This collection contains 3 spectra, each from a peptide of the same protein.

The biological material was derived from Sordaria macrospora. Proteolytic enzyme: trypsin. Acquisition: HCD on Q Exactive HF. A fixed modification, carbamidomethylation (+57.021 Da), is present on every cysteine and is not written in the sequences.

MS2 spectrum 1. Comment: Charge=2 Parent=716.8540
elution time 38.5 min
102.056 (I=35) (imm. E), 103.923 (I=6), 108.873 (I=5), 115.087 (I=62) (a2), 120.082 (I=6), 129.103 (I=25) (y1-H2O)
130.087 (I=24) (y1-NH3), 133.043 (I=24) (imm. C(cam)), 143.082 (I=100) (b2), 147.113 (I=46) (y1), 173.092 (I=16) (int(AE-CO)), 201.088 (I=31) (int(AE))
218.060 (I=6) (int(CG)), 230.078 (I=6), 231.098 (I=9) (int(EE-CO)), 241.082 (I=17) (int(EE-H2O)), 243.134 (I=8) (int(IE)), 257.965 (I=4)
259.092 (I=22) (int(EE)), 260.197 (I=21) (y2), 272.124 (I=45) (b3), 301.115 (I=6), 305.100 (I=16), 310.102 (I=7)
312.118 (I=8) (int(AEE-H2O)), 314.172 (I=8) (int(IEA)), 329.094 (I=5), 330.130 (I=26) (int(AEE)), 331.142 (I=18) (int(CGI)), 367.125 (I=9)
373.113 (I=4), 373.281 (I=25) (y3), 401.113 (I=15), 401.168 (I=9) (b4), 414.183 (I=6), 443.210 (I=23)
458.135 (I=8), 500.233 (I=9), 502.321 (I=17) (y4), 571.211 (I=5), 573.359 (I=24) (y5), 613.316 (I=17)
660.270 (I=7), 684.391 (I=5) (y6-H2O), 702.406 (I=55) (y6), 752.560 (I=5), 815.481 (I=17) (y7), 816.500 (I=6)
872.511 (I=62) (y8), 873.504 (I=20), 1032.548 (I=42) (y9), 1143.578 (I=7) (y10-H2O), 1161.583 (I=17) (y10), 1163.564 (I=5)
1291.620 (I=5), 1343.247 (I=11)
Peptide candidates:
#1 AAEECGIEAELIK - 99%

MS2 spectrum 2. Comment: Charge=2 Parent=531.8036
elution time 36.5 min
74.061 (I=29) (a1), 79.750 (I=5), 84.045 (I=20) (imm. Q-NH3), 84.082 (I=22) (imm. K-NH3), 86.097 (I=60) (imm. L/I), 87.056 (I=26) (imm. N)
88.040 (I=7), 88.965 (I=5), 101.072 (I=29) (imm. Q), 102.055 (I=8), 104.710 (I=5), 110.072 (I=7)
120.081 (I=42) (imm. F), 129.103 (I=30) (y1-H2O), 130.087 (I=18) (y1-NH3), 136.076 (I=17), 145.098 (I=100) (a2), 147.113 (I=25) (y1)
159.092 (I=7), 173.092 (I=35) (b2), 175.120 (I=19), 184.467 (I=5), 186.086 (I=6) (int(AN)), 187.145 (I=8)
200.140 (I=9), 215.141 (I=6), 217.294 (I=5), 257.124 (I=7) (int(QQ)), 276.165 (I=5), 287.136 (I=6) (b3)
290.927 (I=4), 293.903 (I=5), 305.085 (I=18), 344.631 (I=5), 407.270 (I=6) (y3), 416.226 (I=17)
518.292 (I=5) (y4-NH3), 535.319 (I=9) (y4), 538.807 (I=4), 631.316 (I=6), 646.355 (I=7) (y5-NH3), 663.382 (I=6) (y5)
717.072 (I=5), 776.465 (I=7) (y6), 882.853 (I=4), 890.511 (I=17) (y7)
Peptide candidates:
#1 TANLQQFLK - 99%

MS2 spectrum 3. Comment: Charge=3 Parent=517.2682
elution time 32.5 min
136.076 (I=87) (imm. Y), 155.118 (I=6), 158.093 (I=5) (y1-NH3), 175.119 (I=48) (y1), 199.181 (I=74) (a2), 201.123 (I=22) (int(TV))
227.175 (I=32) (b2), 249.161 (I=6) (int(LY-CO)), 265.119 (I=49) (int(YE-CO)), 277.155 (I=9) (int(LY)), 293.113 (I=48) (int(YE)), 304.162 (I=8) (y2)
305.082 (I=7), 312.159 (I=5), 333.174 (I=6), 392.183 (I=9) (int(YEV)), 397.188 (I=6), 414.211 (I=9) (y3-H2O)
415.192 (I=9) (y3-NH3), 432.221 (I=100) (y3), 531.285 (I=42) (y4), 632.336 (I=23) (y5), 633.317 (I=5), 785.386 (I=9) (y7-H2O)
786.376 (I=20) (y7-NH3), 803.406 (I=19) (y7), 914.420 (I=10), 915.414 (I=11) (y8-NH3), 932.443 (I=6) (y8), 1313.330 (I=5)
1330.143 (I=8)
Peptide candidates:
#1 LLYEVEGNTVQER - 99%

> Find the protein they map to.
C-1-tetrahydrofolate synthase, cytoplasmic (SMACR_06300, A0A8S9A023).

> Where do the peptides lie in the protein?
AAEECGIEAELIK (266-278), TANLQQFLK (404-412), LLYEVEGNTVQER (1028-1040).

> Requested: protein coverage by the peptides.
The coverage comes to 35 of 1150 residues, or 3%.